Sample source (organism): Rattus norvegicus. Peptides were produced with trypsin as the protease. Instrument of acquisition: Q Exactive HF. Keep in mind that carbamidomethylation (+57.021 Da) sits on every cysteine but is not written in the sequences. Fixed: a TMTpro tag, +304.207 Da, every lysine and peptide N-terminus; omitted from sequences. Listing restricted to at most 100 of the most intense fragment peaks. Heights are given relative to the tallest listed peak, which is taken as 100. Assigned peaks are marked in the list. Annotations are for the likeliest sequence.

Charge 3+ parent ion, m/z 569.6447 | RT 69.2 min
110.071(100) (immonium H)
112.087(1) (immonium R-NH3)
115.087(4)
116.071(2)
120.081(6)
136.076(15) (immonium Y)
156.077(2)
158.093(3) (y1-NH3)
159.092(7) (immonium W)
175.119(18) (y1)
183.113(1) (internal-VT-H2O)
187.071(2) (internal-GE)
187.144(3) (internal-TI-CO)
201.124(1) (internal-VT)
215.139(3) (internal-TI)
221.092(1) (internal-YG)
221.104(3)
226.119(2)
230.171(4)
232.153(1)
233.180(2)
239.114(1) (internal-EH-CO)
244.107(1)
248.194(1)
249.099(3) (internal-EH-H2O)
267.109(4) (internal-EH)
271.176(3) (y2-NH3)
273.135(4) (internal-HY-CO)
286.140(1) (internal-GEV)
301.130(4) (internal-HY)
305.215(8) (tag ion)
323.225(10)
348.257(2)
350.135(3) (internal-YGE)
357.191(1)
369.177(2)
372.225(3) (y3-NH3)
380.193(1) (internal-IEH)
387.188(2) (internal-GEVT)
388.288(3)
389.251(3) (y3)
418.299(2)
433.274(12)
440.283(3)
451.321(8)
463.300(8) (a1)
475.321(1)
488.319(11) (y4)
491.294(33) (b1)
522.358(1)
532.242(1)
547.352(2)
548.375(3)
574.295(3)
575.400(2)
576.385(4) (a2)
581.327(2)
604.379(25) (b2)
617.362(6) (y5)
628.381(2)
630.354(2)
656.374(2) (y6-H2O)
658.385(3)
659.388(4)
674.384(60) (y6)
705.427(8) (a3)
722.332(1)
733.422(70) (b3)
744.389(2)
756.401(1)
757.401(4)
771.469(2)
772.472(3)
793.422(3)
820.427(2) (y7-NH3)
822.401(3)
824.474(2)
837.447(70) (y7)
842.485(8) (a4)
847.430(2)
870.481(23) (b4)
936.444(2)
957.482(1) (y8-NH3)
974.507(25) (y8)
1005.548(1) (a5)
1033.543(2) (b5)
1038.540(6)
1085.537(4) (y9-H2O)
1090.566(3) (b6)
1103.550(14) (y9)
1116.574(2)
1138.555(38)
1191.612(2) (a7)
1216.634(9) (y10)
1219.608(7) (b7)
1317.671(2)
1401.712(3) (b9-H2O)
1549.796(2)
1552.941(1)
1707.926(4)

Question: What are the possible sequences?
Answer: WIEHYGEVTIR, 0.99

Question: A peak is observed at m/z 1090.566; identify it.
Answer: You are looking at b6 at m/z 1090.566, which corresponds to the first 6 residues (WIEHYG), charge 1+.

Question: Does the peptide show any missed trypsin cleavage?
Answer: No, none.

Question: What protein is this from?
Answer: Oxysterol-binding protein (Osbpl6, A6HMH4), residues 742 to 752.